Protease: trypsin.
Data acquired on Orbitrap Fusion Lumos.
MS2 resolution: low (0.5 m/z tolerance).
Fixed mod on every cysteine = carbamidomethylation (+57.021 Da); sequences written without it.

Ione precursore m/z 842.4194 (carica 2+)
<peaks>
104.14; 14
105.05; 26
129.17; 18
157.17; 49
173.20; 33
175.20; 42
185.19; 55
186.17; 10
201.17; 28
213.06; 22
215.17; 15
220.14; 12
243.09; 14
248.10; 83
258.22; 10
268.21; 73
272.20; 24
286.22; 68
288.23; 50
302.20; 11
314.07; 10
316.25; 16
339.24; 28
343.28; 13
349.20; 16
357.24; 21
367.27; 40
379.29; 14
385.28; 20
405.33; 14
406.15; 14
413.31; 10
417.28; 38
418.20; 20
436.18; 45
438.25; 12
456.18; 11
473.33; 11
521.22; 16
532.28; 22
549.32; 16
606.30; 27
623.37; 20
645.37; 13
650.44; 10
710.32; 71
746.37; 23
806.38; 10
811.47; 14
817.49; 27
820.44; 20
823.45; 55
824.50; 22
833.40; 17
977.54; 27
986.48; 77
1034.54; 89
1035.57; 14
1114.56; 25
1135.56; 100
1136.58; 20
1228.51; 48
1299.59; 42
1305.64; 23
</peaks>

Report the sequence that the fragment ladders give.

Neutral mass 1682.824 Da (precursor m/z 842.4194, 2+).

y ladder from the C-terminus, baseline water + proton = 19.018:
y1 175.20: +156.18 = R
y3 405.33: +230.13 = a gap consistent with D + D, or E + T, or M + V
y? 623.37: +218.04 = a gap consistent with A + F, or A + M(+15.99), or M + S
y? 710.32: +86.95 = S
y? 823.45: +113.13 = L/I
y? 986.48: +163.03 = Y
y? 1114.56: +128.08 = K/Q
y? 1228.51: +113.95 = N
y? 1299.59: +71.08 = A
Last y ion to MH+: 384.24 = a gap, left open

b ladder, read from the N-terminal end, beginning with a proton (1.007):
b2 185.19: +184.18 = a gap consistent with A + L/I, or P + S
b3 286.22: +101.03 = T
b4 385.28: +99.06 = V
b5 456.18: +70.90 = A

Partial sequence: [184.18]TVAN(K/Q)YLS[218.04][230.13]R. I and L are not distinguished.

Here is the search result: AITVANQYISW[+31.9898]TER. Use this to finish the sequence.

AI weighs 184.121, for the gap of 184.18.
W[+31.9898] weighs 218.069, for the gap of 218.04.
TE weighs 230.090, for the gap of 230.13.
Whole peptide: calculated 1682.826 Da, measured 1682.824.

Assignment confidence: fairly confident
Fragment annotation: 157.17 [a2+ or y1-H2O+] | 175.20 [y1+] | 185.19 [b2+] | 258.22 [a3+] | 268.21 [b3-H2O+] | 286.22 [b3+] | 357.24 [a4+] | 367.27 [b4-H2O+] | 385.28 [b4+] | 405.33 [y3+] | 438.25 [b5-H2O+] | 456.18 [b5+] | 606.30 [y4-NH3+] | 623.37 [y4+] | 650.44 [y10++] | 710.32 [y5+] | 806.38 [y6-NH3+] | 823.45 [y6+] | 824.50 [y6+ isotope] | 833.40 [parent-H2O++] | 986.48 [y7+] | 1114.56 [y8+] | 1228.51 [y9+] | 1299.59 [y10+]